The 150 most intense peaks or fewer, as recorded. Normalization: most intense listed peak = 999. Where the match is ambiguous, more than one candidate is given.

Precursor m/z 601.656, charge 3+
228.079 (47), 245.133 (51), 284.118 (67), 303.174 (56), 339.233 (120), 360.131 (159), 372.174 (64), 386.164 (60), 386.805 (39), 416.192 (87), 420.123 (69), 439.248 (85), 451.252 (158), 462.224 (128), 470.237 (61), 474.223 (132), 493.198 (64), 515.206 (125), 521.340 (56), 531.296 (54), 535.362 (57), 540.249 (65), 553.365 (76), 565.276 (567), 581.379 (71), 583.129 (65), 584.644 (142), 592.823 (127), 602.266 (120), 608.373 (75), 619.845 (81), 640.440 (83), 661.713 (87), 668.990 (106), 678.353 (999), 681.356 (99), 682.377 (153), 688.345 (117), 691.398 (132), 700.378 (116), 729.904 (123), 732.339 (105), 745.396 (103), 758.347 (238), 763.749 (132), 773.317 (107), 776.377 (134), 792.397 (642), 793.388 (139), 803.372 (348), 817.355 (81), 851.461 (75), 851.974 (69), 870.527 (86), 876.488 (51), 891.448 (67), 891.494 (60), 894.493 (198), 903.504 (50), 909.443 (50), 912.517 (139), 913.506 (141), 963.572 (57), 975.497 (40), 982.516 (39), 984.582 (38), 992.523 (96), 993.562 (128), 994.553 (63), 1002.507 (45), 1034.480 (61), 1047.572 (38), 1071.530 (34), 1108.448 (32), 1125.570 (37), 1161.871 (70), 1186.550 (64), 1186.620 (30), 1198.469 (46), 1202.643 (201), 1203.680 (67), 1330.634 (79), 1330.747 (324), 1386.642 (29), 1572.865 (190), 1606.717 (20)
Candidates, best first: {"TEELKPLTVNLDFQR": "99%"}
Modifications: none | Molecular formula: C80H131N21O26 | Cleavages seen: 10 of 14 | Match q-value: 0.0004 | Measured neutral mass: 1801.946 Da | Stretches of unproven order: E3-L4, P6-L7, D12-F13, Q14-R15
Peak assignments: y2 (303.174) | int EEL (372.174) | y4 (565.276) | y10-18^2+ (592.823) | b11^2+ (619.845) | y5 (678.353) | b6-17 (681.356) | y6 (792.397) | y14^2+ (851.461) | y7 (891.448) | b8-18 (894.493) | b8 (912.517) | y8-17 (975.497) | y8 (992.523) | b9-18 (993.562) | b9-17 (994.553) | y10 (1202.643) | y11 (1330.747) | y13 (1572.865)

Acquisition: The sample originates from Mus musculus. Recorded for this sample: material: sperm from caudal epididymis; time: 8 weeks old; multiplexed genotypes: Tmem232 knockout and wild type. Protease used: trypsin. The mass spectrometer used for acquisition was timsTOF Pro. Multiply charged fragments may be listed at their singly charged m/z, since the data were charge-deconvoluted.